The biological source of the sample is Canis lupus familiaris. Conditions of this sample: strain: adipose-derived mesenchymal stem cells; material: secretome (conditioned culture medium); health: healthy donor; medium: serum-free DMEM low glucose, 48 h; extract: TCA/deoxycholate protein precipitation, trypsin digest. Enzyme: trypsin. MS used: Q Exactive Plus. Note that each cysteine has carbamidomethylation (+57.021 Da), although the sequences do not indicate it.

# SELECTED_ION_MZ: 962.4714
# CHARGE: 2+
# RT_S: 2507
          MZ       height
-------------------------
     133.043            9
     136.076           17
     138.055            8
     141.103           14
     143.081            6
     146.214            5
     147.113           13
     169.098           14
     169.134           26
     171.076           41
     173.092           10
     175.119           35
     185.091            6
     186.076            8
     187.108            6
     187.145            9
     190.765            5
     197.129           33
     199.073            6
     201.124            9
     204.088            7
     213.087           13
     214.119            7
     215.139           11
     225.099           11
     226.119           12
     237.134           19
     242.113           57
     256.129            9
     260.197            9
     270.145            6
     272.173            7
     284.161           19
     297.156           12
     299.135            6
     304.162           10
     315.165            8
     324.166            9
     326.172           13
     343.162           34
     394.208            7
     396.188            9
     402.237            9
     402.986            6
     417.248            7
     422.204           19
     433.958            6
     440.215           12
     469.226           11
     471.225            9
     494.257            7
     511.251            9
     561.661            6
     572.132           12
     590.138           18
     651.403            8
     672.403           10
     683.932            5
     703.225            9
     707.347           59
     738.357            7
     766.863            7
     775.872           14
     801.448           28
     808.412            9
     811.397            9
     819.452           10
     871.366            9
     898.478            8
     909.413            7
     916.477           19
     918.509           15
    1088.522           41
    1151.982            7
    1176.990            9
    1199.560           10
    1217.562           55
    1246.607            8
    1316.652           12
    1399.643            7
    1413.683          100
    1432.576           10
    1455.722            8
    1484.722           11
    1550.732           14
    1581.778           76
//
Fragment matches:
y1 +R	175.119
y2 +E	304.162
y3 +L	417.248
y6 +AAL	672.403
y7 +E	801.448
y8 +D	916.477
y10 +GD	1088.522
y11 +E	1217.562
y13 +PV	1413.683
y13++	707.347
y14 +A	1484.722
y15 +P	1581.778
b2 +(+26.02)-SG	171.076
b3 +A	242.113
b4 +T	343.162
b5 +P	440.215
b6 +A	511.251
y11-H2O	1199.560
b5-H2O	422.204
a2	143.081
a3	214.119
a4	315.165
int PA-CO	141.103
int PA	169.098
int PV-CO	169.134
int AT	173.092
int PV	197.129
int ATP	270.145
int PVE	326.172
Candidates, best first:
- (+26.02)-SGATPAPVEGDDEAALLER (fairly confident)
Calculated mass: 1922.9222 Da | Precursor mass error: +3.2 ppm | Share of listed intensity explained: 59% | Bonds covered: 13 of 18 | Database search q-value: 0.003 | Residues whose order the peaks leave open: S1-G2, P7-V8, G10-D11, A14-L16